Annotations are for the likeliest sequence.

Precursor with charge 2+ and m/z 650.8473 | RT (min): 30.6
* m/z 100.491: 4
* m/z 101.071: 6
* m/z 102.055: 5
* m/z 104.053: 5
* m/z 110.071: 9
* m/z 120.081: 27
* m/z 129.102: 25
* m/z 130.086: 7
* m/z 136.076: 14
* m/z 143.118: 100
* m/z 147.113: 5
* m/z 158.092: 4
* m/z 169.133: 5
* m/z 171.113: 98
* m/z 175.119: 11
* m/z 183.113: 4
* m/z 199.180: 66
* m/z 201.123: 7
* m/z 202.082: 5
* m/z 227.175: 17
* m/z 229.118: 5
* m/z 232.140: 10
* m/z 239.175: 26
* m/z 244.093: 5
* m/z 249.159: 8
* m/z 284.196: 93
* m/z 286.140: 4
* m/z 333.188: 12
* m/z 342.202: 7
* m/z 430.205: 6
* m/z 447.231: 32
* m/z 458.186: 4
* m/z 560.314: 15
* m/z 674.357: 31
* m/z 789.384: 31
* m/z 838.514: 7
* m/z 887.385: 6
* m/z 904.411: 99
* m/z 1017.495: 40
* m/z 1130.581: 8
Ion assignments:
y1: 175.119
y2: 232.140
y3: 333.188
y4: 447.231
y5: 560.314
y6: 674.357
y7: 789.384
y8: 904.411
y9: 1017.495
y10: 1130.581
b2: 171.113
b3: 284.196
y1-17: 158.092
y4-17: 430.205
y8-17: 887.385
a2: 143.118
internal IL-28: 199.180
internal ID-28: 201.123
internal IL: 227.175
internal ID: 229.118
internal LID: 342.202
internal IDDN: 458.186
Peptide call: GILIDDNINTGR
Certainty: very strong
Chemical formula: C54H93N17O20; Calculated monoisotopic mass: 1299.6783 Da; Intensity explained: 81%; Cleavages seen: 10 of 11; Source protein: Lipoprotein (VSAL_I0132, B6EP90); Position in protein: 146-157; Species: Aliivibrio salmonicida; Order taken from the database: G1-I2

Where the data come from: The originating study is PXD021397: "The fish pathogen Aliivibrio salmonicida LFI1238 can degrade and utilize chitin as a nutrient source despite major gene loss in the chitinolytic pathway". The biological source of the sample is Aliivibrio salmonicida LFI1238. Conditions of this sample: strain: LFI1238; medium: minimal medium with 1% beta-chitin as sole carbon source; time: mid-exponential phase. Enzyme: trypsin. MS2 spectra: HCD, acquired on Q Exactive.